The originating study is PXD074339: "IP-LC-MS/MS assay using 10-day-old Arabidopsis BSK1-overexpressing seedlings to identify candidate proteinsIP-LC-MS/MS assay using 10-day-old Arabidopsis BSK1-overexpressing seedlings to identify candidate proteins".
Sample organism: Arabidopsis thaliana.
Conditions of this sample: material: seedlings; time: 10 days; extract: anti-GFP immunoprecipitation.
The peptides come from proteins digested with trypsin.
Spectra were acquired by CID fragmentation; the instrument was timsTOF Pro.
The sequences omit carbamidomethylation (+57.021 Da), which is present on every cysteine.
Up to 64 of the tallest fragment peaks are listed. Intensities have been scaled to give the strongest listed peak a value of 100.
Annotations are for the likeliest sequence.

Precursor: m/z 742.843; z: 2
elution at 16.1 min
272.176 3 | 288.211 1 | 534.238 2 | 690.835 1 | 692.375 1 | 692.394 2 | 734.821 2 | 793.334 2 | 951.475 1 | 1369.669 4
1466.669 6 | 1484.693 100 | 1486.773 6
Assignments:
  272.176 y(2)
  534.238 b(4)
  692.375 y(5)
  1369.669 y(11)
First choice: DRFDSGDKYEPR
Assignment confidence: 0.90
Mods: none
Monoisotopic mass: 1483.6692 Da
Intensity explained: 8%
Order taken from the database: R2-D4, S5-D7, K8-E10, P11-R12